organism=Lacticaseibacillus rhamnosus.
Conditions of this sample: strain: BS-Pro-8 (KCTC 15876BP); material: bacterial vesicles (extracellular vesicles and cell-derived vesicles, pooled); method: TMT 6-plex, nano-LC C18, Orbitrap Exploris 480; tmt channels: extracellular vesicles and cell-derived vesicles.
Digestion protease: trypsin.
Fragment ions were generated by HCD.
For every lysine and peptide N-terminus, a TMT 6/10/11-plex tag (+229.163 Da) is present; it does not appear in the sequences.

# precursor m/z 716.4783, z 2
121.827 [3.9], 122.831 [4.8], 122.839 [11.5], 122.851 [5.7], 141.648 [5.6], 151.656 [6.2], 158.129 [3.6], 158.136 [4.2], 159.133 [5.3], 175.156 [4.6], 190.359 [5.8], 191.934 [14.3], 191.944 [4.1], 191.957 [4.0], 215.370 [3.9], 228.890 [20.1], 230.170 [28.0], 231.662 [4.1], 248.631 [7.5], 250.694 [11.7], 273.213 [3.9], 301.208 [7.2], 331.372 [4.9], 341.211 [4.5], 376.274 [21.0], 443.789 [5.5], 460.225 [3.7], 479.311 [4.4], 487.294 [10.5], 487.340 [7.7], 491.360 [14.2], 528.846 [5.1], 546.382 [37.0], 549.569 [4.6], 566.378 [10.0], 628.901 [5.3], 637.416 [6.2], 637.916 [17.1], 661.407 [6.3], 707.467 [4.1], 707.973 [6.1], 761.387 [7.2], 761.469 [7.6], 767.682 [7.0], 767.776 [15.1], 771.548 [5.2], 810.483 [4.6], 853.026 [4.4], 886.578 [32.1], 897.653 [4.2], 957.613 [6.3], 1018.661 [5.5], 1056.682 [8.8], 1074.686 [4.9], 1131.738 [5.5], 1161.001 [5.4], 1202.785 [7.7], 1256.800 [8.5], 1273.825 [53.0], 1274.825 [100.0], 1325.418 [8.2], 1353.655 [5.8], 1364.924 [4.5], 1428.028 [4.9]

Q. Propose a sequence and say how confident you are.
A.
- ALKDAVK [probable]

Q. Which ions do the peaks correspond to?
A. 230.17 = cleaved tag, 273.21 = a1, 301.21 = b1, 376.27 = y1, 443.79 = b4 2+, 479.31 = b5 2+, 528.85 = b6 2+, 546.38 = y3, 566.38 = y6 2+, 661.41 = y4, 707.47 = prec-H2O 2+, 707.97 = prec-NH3 2+, 771.55 = b3, 886.58 = b4, 957.61 = b5, 1018.66 = y5, 1056.68 = b6, 1131.74 = y6

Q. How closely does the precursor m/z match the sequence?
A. The error is -0.6 ppm relative to the theoretical m/z of 716.4787.